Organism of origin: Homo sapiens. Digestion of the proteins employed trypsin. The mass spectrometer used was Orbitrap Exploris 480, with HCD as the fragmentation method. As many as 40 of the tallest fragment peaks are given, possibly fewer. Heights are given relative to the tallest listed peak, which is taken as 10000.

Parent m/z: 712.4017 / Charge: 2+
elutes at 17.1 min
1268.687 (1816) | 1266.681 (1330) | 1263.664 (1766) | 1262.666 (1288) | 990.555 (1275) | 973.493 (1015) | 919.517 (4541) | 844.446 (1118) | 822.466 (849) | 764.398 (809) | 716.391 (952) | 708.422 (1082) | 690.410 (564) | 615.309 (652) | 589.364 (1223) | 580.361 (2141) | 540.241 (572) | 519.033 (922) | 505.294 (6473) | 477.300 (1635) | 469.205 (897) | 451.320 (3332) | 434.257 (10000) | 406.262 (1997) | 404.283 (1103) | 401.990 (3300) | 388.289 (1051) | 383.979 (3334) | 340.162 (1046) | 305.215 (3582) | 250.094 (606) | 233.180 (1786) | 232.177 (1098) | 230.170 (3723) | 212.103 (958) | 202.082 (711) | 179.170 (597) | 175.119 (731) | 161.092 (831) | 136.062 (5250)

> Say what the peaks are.
internal PN (212.103), intact tag (305.215), internal PNQ (340.162), a1 (406.262), b1 (434.257), y1 (451.320), internal PNQE (469.205), a2 (477.300), b2 (505.294), y2 (580.361), y3-H2O (690.410), y3 (708.422), b4 (716.391), y4 (822.466), b5 (844.446), y5 (919.517), b6 (973.493), y6 (990.555)

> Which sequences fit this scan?
[TMTpro]-EAPNQEK[TMTpro]
Estimated probability: 0.99

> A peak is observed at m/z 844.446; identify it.
You are looking at b5 at m/z 844.446, which corresponds to the first 5 residues (EAPNQ), charge 1+.

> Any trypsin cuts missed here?
None were missed.

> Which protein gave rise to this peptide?
Proliferating cell nuclear antigen (PCNA, P12004), residues 104 to 110.